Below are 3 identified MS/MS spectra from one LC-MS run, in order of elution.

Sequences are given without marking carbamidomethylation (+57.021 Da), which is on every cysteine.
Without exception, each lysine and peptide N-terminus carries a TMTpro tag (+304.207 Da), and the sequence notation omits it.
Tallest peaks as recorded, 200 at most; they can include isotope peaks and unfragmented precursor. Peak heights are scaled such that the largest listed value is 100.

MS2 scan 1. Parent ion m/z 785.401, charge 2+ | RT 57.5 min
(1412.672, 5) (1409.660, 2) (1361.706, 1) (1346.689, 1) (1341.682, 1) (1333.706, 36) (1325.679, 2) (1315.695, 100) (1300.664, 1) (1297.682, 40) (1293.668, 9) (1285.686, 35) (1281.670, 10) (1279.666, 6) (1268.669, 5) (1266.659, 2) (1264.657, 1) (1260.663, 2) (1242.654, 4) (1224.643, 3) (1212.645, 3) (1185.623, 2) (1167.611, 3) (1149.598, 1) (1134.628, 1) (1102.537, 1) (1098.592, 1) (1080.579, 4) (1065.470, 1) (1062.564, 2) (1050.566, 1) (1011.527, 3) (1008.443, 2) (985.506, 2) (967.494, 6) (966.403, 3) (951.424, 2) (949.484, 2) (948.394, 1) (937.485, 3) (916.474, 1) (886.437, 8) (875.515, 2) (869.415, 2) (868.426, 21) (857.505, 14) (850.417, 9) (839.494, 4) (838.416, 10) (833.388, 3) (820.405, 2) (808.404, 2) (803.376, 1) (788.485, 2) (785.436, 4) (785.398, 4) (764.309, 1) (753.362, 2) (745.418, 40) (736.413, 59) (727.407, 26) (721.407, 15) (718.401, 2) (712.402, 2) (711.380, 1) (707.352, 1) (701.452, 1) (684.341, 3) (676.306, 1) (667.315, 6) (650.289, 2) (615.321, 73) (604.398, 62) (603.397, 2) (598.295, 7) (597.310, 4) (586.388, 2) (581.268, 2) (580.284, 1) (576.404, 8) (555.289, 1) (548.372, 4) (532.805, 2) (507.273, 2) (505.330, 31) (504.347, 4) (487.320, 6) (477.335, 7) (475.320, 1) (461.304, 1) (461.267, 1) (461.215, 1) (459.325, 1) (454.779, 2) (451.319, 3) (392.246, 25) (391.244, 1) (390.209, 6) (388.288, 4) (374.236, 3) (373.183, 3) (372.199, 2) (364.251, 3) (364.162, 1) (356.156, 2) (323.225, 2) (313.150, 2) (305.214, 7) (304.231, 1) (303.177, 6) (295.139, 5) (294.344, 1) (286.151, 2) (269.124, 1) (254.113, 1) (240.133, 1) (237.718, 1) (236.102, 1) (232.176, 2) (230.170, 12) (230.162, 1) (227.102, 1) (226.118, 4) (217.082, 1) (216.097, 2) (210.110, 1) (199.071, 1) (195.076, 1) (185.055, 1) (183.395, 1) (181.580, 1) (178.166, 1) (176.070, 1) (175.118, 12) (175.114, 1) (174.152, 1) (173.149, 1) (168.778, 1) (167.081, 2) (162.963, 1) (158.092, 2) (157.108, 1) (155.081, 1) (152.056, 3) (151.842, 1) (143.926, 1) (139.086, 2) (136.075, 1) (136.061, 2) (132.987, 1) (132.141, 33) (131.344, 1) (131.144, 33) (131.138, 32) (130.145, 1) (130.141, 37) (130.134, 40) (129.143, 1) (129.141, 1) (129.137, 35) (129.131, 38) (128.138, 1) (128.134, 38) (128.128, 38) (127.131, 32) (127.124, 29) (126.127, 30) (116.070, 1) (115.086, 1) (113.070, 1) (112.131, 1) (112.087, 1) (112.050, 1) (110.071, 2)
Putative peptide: SIVPSS(ph)PQSQR
Reliability: 99%
Elemental formula: C57[13C]7H110N17[15N]2O24P
Protein: Stromal interaction molecule 2 (Stim2, P83093)
Fragment assignments: imm(R-NH3) = 112.087, reporter ion = 126.127, reporter ion = 127.124, reporter ion = 127.131, reporter ion = 128.128, reporter ion = 128.134, reporter ion = 128.138, reporter ion = 129.131, reporter ion = 129.137, reporter ion = 129.141, reporter ion = 129.143, reporter ion = 130.134, reporter ion = 130.141, reporter ion = 130.145, reporter ion = 131.138, reporter ion = 131.144, reporter ion = 132.141, y1-H2O = 157.108, y1-NH3 = 158.092, y1 = 175.118, internal QS = 216.097, internal PQ = 226.118, y2-NH3 = 286.151, internal PQS-H2O = 295.139, y2 = 303.177, cleaved tag = 305.214, internal PQS = 313.150, a1 = 364.251, y3-H2O = 372.199, y3-NH3 = 373.183, y3 = 390.209, b1 = 392.246, a2 = 477.335, b2-H2O = 487.320, b2 = 505.330, a3 = 576.404, y10-NH3(2+) = 581.268, b3-H2O = 586.388, y5-H2O = 597.310, y5-NH3 = 598.295, b3 = 604.398, y5 = 615.321, y6-H3PO4 = 684.341, b4 = 701.452, p-H3PO4(2+) = 736.413, y6-H2O = 764.309, p(2+) = 785.398, b5 = 788.485, b6-H3PO4 = 857.505, y8-H3PO4 = 868.426, y8-H2O = 948.394, y8 = 966.403, y9-H3PO4 = 967.494, y9 = 1065.470, y10-H3PO4 = 1080.579

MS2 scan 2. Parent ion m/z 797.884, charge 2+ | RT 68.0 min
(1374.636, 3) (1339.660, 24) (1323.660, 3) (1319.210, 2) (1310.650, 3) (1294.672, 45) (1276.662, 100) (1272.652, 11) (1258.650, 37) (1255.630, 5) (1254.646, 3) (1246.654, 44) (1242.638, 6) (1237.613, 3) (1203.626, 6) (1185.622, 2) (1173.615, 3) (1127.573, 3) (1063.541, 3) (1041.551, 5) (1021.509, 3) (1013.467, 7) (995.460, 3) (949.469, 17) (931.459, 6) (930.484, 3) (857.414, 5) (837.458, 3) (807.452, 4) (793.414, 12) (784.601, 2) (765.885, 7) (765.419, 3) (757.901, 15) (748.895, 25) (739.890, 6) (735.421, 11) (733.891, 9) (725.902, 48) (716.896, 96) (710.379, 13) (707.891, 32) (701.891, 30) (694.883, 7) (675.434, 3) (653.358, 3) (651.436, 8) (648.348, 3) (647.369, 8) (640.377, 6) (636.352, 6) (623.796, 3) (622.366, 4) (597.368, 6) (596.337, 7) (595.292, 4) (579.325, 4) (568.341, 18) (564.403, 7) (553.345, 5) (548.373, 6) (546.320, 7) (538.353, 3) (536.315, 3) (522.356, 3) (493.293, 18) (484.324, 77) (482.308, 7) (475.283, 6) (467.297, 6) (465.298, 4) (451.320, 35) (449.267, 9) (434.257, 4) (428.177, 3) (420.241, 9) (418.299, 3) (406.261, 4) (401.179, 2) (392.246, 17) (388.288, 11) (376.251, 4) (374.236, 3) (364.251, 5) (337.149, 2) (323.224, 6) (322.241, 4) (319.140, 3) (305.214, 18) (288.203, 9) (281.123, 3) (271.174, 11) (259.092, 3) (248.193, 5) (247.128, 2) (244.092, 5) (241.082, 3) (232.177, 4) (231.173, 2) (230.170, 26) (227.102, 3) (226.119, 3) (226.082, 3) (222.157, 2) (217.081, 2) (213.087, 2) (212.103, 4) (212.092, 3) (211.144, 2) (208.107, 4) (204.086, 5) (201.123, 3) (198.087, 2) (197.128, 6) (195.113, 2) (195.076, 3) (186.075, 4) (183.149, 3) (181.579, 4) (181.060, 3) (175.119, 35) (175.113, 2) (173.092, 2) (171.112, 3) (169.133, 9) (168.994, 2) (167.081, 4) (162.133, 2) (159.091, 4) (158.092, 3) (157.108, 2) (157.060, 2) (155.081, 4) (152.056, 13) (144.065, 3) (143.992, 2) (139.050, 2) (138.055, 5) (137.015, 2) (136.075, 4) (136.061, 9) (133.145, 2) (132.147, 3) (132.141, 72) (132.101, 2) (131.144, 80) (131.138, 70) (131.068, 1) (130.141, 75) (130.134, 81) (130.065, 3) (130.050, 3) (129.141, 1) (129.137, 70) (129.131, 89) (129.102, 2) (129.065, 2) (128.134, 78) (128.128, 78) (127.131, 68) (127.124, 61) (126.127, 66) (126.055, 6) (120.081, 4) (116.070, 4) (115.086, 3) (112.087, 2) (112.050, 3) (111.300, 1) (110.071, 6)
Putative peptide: SGFGGM(ox)SS(ph)PVIR
Reliability: 95%
Elemental formula: C59[13C]7H109N16[15N]2O23PS
Protein: Nuclear pore complex protein Nup107 (Nup107, Q8BH74)
Fragment assignments: imm(R-NH3) = 112.087, imm(F) = 120.081, reporter ion = 126.127, reporter ion = 127.124, reporter ion = 127.131, reporter ion = 128.128, reporter ion = 128.134, reporter ion = 129.131, reporter ion = 129.137, reporter ion = 129.141, reporter ion = 130.134, reporter ion = 130.141, reporter ion = 131.138, reporter ion = 131.144, reporter ion = 132.141, reporter ion = 132.147, reporter ion = 133.145, y1-H2O = 157.108, y1-NH3 = 158.092, y1 = 175.119, y2-NH3 = 271.174, y2 = 288.203, cleaved tag = 305.214, internal GFGG = 319.140, a1 = 364.251, b1 = 392.246, b2 = 449.267, y4-NH3 = 467.297, y4 = 484.324, y5-H3PO4 = 553.345, a3 = 568.341, b3 = 596.337, y6-H3PO4 = 640.377, b4 = 653.358, b5 = 710.379, p-H3PO4(2+) = 748.895, p-CH4SO(2+) = 765.885, b6-CH4SO = 793.414, b6 = 857.414, b8-H3PO4 = 1013.467

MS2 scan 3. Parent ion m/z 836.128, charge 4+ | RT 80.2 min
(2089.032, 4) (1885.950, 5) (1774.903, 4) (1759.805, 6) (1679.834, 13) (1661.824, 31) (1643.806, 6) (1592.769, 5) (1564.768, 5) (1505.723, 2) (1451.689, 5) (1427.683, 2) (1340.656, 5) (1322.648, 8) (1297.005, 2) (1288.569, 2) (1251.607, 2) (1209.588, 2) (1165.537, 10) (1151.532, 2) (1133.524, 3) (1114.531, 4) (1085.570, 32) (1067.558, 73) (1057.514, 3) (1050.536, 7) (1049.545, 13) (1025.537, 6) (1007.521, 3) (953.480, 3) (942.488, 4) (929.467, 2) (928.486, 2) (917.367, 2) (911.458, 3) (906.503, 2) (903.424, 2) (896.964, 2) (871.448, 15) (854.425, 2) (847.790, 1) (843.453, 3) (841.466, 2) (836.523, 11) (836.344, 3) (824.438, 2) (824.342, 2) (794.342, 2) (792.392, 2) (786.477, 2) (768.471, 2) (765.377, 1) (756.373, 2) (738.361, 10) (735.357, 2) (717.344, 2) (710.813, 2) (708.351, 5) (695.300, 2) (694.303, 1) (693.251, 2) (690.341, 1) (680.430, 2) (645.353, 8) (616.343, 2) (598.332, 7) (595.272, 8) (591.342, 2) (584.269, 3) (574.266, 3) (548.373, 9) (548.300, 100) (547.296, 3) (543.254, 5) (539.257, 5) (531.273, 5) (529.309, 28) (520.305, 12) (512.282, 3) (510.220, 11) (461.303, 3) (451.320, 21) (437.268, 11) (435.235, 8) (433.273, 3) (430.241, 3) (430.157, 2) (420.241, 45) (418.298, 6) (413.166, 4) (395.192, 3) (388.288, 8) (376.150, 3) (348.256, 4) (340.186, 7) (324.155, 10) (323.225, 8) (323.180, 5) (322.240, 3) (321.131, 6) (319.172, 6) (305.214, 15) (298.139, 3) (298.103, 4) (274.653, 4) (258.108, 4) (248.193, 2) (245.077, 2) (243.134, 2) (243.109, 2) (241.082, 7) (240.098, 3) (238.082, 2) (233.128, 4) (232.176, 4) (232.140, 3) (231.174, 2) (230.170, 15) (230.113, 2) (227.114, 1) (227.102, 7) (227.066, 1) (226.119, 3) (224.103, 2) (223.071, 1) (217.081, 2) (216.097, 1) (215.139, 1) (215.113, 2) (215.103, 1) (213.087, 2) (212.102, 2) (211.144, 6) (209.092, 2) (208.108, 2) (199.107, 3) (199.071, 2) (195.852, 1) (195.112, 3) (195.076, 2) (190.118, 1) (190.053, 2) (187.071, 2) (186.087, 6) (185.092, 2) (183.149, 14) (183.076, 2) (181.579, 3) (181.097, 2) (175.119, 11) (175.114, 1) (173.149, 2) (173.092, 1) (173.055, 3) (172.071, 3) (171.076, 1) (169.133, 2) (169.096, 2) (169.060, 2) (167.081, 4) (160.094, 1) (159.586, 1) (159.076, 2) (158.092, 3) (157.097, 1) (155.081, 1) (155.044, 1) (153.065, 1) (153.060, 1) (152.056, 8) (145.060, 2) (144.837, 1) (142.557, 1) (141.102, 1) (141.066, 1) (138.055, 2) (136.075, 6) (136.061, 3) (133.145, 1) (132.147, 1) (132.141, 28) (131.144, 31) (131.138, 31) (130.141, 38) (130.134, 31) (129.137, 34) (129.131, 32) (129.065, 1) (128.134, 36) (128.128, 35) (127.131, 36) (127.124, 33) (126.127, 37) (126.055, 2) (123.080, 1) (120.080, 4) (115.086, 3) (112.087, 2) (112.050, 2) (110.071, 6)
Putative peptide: DQPPEADGQELPLEAS(ph)DPESRS(ph)PLSGR
Reliability: 95%
Elemental formula: C127[13C]7H216N36[15N]2O57P2
Protein: Calcium/calmodulin-dependent protein kinase kinase 2 (Camkk2, Q8C078)
Fragment assignments: imm(R-NH3) = 112.087, reporter ion = 126.127, reporter ion = 127.124, reporter ion = 127.131, reporter ion = 128.128, reporter ion = 128.134, reporter ion = 129.131, reporter ion = 129.137, reporter ion = 130.134, reporter ion = 130.141, reporter ion = 131.138, reporter ion = 131.144, reporter ion = 132.141, reporter ion = 132.147, reporter ion = 133.145, internal SG = 145.060, y1-NH3 = 158.092, internal AD-CO = 159.076, internal DG = 173.055, y1 = 175.119, internal LP-CO = 183.149, internal DP-CO = 185.092, internal GQ = 186.087, internal AD = 187.071, internal PP = 195.112, internal ES-H2O = 199.071, internal PE-CO = 199.107, internal PE-H2O = 209.092, internal LP = 211.144, internal DP = 213.087, y2-NH3 = 215.113, internal EL-CO = 215.139, internal ES = 217.081, internal QP = 226.119, internal PE = 227.102, internal QE-CO = 230.113, y2 = 232.140, internal QE-H2O = 240.098, internal EL = 243.134, internal QE = 258.108, internal PEA = 298.139, cleaved tag = 305.214, y3 = 319.172, internal PPE = 324.155, internal ELP = 340.186, internal PPEA = 395.192, internal PEAD = 413.166, b1 = 420.241, internal DGQE = 430.157, internal PPEAD = 510.220, y5-NH3 = 512.282, a2 = 520.305, y5 = 529.309, b2-NH3 = 531.273, b2 = 548.300, y10-H2O(2+) = 574.266, y6-H3PO4 = 598.332, b3 = 645.353, internal PLEAS(ph)D = 693.251, y13-H3PO4(2+) = 710.813, y8-H3PO4 = 841.466, a5 = 843.453, b5-NH3 = 854.425, b5 = 871.448, b6 = 942.488, b7 = 1057.514, y10-H3PO4 = 1067.558, b8 = 1114.531, y10 = 1165.537, y16-H3PO4 = 1759.805

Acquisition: organism=Mus musculus. Sample details: material: chondrocytes; extract: phosphopeptide enriched (Fe-NTA); fraction: 09. Protease used: trypsin. Instrument: Orbitrap Fusion Lumos.